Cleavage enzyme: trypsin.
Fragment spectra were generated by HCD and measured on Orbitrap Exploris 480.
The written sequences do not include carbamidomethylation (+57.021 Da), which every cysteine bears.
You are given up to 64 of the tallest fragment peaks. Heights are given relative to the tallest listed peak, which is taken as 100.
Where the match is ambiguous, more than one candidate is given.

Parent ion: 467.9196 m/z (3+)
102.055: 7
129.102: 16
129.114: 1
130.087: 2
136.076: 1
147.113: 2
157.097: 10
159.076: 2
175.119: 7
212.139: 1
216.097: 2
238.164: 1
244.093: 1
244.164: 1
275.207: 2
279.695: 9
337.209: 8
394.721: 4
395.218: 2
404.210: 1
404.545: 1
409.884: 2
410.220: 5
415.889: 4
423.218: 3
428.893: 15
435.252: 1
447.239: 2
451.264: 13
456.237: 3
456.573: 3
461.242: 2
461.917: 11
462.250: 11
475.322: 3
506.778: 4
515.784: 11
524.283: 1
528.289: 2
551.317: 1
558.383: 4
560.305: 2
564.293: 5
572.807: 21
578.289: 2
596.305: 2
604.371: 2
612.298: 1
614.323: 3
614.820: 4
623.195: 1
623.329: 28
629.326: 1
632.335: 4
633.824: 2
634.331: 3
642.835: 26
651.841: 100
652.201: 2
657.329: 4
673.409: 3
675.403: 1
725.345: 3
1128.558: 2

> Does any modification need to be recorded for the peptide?
No, there is none to report.

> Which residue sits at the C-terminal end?
Residue: arginine (R).

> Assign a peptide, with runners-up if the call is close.
VGTNELDDKVRR - 0.99

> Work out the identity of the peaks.
175.119 -> y1, 558.383 -> y4, 279.695 -> y4^2, 673.409 -> y5, 337.209 -> y5^2, 394.721 -> y6^2, 451.264 -> y7^2, 515.784 -> y8^2, 572.807 -> y9^2, 623.329 -> y10^2, 415.889 -> y10^3, 651.841 -> y11^2, 157.097 -> b2, 506.778 -> y8-18^2, 564.293 -> y9-17^2, 614.820 -> y10-17^2, 642.835 -> y11-18^2, 596.305 -> b6-18, 129.102 -> a2, 461.917 -> precursor-18^3, 159.076 -> int GT, 216.097 -> int TN, 244.093 -> int NE, 102.055 -> immonium E, 129.114 -> immonium R, 462.250 -> precursor-18^3 iso1